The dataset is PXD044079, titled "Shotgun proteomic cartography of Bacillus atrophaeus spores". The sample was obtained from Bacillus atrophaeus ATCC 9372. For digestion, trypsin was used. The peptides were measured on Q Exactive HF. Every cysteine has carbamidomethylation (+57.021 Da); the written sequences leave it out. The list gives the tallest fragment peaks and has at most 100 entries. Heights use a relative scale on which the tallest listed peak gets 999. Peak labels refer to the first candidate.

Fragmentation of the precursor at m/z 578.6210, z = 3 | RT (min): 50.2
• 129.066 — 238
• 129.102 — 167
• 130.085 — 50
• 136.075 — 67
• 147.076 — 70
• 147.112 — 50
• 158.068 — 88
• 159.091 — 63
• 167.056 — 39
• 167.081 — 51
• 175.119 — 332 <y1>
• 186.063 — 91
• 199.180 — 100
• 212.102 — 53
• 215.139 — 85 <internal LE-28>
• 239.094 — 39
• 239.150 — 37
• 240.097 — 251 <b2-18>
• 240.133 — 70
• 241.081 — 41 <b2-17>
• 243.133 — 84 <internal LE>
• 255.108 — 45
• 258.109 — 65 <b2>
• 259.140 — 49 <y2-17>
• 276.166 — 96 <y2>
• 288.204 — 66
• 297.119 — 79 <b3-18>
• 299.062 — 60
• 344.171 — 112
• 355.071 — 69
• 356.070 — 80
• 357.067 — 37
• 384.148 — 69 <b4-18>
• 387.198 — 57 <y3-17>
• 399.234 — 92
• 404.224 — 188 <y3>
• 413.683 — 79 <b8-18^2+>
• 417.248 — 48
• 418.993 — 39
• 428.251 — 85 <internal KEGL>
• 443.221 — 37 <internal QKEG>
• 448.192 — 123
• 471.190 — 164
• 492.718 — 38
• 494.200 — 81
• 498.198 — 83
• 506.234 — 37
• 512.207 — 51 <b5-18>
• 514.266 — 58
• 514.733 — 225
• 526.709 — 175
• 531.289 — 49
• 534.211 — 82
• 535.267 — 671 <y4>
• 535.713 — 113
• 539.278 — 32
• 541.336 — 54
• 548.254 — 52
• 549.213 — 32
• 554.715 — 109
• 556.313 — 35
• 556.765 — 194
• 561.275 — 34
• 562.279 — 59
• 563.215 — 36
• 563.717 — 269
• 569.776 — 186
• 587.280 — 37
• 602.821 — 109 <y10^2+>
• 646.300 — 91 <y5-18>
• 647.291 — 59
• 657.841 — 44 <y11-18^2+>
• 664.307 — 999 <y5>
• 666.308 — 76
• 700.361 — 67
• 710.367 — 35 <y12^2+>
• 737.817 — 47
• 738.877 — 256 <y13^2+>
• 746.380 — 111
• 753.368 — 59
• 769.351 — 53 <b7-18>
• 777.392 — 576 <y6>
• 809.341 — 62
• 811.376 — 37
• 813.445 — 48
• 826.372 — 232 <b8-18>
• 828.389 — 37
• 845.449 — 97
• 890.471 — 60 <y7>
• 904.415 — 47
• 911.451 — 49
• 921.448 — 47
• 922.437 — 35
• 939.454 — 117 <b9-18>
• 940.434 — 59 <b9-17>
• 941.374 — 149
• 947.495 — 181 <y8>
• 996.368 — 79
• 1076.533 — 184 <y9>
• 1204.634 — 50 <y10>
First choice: EQGSQKEGLLEMQTR (0.99)
Precursor mass error: -0.1 ppm
Backbone bonds with an ion: 12 of 14
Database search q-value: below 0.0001
Protein match: Methylisocitrate lyase (BATR1942_10365, A0ABM5LYM6)
Organism: Bacillus atrophaeus
Measured neutral mass: 1732.841 Da